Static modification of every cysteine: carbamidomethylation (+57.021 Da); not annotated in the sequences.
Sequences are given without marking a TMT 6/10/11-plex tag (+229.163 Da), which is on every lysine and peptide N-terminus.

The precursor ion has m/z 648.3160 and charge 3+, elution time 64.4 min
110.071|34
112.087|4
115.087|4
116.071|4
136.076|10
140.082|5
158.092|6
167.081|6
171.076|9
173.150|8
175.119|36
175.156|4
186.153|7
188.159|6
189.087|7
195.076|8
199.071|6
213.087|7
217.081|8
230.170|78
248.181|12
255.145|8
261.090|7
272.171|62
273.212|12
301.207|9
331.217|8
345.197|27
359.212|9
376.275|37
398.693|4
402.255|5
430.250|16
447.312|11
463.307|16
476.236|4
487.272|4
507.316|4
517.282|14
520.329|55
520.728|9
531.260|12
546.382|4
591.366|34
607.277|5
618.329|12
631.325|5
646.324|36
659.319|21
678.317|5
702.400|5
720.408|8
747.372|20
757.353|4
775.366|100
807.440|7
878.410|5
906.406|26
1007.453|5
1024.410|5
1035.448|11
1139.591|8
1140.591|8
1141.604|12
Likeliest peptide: AESEEMETSQ[Deamidated]AGSK 99%
Modifications: deamidation on Q10
Chemical formula: C73[13C]8H133N17[15N]2O33S
Calculated mass: 1941.9243 Da
From protein: Heat shock 70 kDa protein 4 (HSPA4, P34932)
Taxon: Homo sapiens
Neutral mass: 1941.926 Da
Peak identities:
m/z 376.275: y1+ +K
m/z 463.307: y2+ +S
m/z 520.329: y3+ +G
m/z 591.366: y4+ +A
m/z 720.408: y5+ +Q[Deamidated]
m/z 807.440: y6+ +S
m/z 757.353: y12++
m/z 301.207: b1+ +A
m/z 430.250: b2+ +E
m/z 517.282: b3+ +S
m/z 646.324: b4+ +E
m/z 775.366: b5+ +E
m/z 906.406: b6+ +M
m/z 1035.448: b7+ +E
m/z 702.400: y5-H2O+
m/z 273.212: a1+
m/z 402.255: a2+
m/z 618.329: a4+
m/z 747.372: a5+
m/z 878.410: a6+
m/z 1007.453: a7+
m/z 171.076: TS-H2O internal
m/z 189.087: TS internal
m/z 199.071: ES-H2O internal
m/z 217.081: ES internal
m/z 261.090: EM internal
m/z 230.170: cleaved tag

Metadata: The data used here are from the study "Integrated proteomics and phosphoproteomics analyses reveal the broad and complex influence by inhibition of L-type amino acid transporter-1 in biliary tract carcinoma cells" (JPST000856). Species sampled: Homo sapiens. Conditions of this sample: strain: HuCCT1; material: biliary tract cancer cells; extract: whole proteome. Enzymatic digestion was performed using trypsin. The spectra were recorded on Q Exactive.